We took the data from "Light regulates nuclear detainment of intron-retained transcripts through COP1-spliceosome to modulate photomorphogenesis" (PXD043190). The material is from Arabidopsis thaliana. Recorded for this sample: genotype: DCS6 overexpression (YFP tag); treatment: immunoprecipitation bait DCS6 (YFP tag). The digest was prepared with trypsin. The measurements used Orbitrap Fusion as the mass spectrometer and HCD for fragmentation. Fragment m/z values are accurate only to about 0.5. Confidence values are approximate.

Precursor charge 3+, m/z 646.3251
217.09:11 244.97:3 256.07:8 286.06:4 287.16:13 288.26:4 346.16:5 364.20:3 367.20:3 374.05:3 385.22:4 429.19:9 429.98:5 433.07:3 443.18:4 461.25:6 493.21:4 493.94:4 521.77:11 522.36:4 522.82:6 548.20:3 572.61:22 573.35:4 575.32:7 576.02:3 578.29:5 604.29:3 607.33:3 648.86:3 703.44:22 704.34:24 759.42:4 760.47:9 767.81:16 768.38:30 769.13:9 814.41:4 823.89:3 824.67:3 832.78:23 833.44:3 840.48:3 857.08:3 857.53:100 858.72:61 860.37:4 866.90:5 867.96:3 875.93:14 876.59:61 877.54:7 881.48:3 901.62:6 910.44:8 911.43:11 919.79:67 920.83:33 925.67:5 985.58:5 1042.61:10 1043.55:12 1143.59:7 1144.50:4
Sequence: VSSEEDFTGKPGQSTVLR
Estimated confidence: 0.99
Lower-ranked matches: none in contention
Elemental formula: C82H133N23O31; Theoretical neutral mass: 1935.9538 Da; Intensity explained: 54%; Bonds covered: 11 of 17; Measured neutral mass: 1935.953 Da; Stretches of unproven order: E5-F7, S14-R18
Fragment annotation:
* 385.22 = b4-H2O
* 429.19 = y8++
* 521.77 = y10++
* 572.61 = y11++
* 575.32 = y5
* 703.44 = y6
* 760.47 = y7
* 768.38 = y14++
* 832.78 = y15++
* 840.48 = y8-NH3
* 857.53 = y8
* 858.72 = y8 M+1
* 875.93 = y16++
* 919.79 = y17++
* 985.58 = y9
* 1042.61 = y10
* 1143.59 = y11
* 1144.50 = y11 M+1